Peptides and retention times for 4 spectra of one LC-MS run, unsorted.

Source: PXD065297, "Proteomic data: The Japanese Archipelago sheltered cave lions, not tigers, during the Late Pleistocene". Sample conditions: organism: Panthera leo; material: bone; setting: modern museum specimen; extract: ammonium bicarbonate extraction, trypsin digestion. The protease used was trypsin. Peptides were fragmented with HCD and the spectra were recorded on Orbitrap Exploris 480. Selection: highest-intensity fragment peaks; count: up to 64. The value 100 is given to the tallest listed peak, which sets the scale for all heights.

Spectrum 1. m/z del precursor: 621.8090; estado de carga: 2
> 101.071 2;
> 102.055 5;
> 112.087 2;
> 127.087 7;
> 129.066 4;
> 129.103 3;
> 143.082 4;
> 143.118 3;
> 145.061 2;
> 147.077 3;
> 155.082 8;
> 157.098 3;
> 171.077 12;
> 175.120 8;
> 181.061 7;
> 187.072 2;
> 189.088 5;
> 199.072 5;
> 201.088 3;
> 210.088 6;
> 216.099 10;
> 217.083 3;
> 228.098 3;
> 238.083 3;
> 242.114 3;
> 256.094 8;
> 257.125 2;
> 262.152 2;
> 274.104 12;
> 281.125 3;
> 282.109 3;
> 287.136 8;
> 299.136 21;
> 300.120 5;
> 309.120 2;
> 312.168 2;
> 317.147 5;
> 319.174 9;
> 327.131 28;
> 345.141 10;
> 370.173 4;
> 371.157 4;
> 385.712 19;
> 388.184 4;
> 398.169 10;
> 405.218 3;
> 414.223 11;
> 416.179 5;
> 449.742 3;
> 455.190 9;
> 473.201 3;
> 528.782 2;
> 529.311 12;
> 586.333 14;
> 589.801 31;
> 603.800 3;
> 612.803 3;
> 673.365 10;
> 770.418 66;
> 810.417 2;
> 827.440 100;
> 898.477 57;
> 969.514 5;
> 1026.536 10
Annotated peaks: [(101.071, "int. GA-CO"), (102.055, "a1"), (112.087, "R-NH3 immonium"), (127.087, "int. GP-CO"), (129.066, "int. GA"), (143.082, "int. AA"), (145.061, "int. SG"), (155.082, "int. GP"), (175.120, "y1"), (189.088, "a2"), (199.072, "b2-H2O"), (216.099, "int. SGA"), (217.083, "b2"), (242.114, "int. GPS"), (256.094, "b3-H2O"), (257.125, "int. GAAG"), (262.152, "y2"), (274.104, "b3"), (287.136, "int. SGAA"), (299.136, "int. GPSG"), (317.147, "a4"), (319.174, "y3"), (327.131, "b4-H2O"), (345.141, "b4"), (385.712, "y8 2+"), (388.184, "a5"), (398.169, "b5-H2O"), (405.218, "y9-H2O 2+"), (414.223, "y9 2+"), (416.179, "b5"), (449.742, "y10 2+"), (455.190, "b6-H2O"), (473.201, "b6"), (529.311, "y5"), (586.333, "y6"), (612.803, "prec-H2O 2+"), (673.365, "y7"), (770.418, "y8"), (810.417, "y9-NH3"), (827.440, "y9"), (898.477, "y10"), (969.514, "y11"), (1026.536, "y12")]
Match: ESGAAGPSGPIGSR
ID confidence: high
Elution time: 17.3 minutes

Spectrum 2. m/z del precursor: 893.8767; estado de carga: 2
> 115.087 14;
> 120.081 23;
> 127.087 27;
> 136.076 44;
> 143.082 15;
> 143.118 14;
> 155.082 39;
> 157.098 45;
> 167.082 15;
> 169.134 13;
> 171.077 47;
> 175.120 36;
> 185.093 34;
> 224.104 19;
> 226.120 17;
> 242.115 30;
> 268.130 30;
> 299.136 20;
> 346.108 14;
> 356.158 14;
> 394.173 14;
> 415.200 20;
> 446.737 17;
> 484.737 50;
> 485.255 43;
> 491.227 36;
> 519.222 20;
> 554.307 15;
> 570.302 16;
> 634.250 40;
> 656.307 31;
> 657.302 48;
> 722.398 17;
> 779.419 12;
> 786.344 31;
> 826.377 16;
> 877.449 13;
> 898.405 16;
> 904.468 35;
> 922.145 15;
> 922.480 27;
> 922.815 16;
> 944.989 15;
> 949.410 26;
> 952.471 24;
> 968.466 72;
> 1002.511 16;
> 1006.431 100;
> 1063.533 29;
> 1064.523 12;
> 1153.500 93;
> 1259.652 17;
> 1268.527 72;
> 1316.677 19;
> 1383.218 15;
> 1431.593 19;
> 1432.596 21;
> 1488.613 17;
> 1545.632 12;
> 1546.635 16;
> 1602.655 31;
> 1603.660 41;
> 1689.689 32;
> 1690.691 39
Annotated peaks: [(120.081, "F immonium"), (136.076, "Y immonium"), (157.098, "a2"), (167.082, "b2-H2O"), (175.120, "y1"), (185.093, "b2"), (224.104, "b3-H2O"), (242.115, "b3"), (299.136, "b4"), (356.158, "b5"), (485.255, "y3"), (491.227, "a6"), (519.222, "b6"), (634.250, "b7"), (657.302, "y5"), (786.344, "y6"), (949.410, "y7"), (1006.431, "y8"), (1153.500, "y9"), (1268.527, "y10"), (1431.593, "y11"), (1432.596, "y11 13C"), (1488.613, "y12"), (1545.632, "y13"), (1546.635, "y13 13C"), (1602.655, "y14"), (1603.660, "y14 13C"), (1689.689, "y15"), (1690.691, "y15 13C")]
Match: PSGGGYDFGYEGDFYR
ID confidence: high
Elution time: 43.8 minutes

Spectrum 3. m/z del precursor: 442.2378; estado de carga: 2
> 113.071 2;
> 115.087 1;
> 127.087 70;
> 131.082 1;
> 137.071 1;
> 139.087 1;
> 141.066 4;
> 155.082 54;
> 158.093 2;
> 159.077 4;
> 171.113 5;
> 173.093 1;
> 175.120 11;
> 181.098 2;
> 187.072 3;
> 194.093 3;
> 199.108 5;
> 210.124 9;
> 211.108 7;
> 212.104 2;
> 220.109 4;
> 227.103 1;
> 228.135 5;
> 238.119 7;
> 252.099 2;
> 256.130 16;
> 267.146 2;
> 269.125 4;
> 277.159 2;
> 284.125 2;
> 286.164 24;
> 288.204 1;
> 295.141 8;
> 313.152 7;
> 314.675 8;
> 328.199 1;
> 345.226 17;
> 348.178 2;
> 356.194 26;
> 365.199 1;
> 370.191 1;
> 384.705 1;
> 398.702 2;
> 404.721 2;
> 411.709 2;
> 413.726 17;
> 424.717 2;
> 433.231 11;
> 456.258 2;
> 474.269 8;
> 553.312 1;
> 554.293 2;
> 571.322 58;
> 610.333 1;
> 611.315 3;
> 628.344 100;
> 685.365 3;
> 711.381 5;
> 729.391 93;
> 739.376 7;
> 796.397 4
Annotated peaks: [(127.087, "a2"), (131.082, "int. TG-CO"), (137.071, "b2-H2O"), (141.066, "int. TG-H2O"), (155.082, "b2"), (158.093, "y1-NH3"), (159.077, "int. TG"), (171.113, "int. GI"), (175.120, "y1"), (181.098, "int. PT-H2O"), (187.072, "int. Q(+0.98)G"), (199.108, "int. PT"), (227.103, "int. PQ(+0.98)"), (228.135, "a3"), (238.119, "b3-H2O"), (256.130, "b3"), (284.125, "int. GPQ(+0.98)"), (286.164, "y5 2+"), (288.204, "y2"), (295.141, "b4-H2O"), (313.152, "b4"), (314.675, "y6 2+"), (328.199, "y3-NH3"), (345.226, "y3"), (356.194, "y7-H2O 2+"), (365.199, "y7 2+"), (404.721, "y8-H2O 2+"), (413.726, "y8 2+"), (433.231, "prec-H2O 2+"), (456.258, "y4-H2O"), (474.269, "y4"), (554.293, "y5-NH3"), (571.322, "y5"), (611.315, "y6-NH3"), (628.344, "y6"), (711.381, "y7-H2O"), (729.391, "y7")]
Match: GPTGPQ(+0.98)GIR
ID confidence: high
Elution time: 17.0 minutes

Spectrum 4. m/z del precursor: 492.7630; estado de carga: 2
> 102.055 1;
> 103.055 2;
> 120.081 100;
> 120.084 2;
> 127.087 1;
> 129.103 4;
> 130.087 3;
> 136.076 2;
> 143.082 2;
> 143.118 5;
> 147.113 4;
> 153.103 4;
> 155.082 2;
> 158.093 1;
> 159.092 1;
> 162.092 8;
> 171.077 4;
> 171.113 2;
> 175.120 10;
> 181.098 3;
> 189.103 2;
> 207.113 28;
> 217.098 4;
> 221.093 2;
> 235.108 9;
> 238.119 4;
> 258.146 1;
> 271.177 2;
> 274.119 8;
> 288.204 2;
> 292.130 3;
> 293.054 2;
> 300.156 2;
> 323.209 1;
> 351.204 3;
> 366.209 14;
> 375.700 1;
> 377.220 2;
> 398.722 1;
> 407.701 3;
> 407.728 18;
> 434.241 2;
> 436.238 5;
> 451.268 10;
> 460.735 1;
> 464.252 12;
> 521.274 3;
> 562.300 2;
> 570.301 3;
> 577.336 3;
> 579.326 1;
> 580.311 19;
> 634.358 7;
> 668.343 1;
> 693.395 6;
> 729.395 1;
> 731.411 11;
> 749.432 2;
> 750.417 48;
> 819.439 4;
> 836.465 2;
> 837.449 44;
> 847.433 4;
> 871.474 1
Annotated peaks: [(120.081, "F immonium"), (136.076, "Y immonium"), (143.118, "int. GL-CO"), (158.093, "y1-NH3"), (171.113, "int. GL"), (175.120, "y1"), (207.113, "a2"), (217.098, "b2-H2O"), (235.108, "b2"), (258.146, "int. SGL"), (271.177, "y2-NH3"), (274.119, "b3-H2O"), (288.204, "y2"), (292.130, "b3"), (300.156, "int. GLQ(+0.98)"), (434.241, "y3-NH3"), (451.268, "y3"), (562.300, "y4-H2O"), (580.311, "y4"), (693.395, "y5"), (750.417, "y6"), (819.439, "y7-H2O"), (837.449, "y7")]
Match: FSGLQ(+0.98)YLR
ID confidence: high
Elution time: 39.6 minutes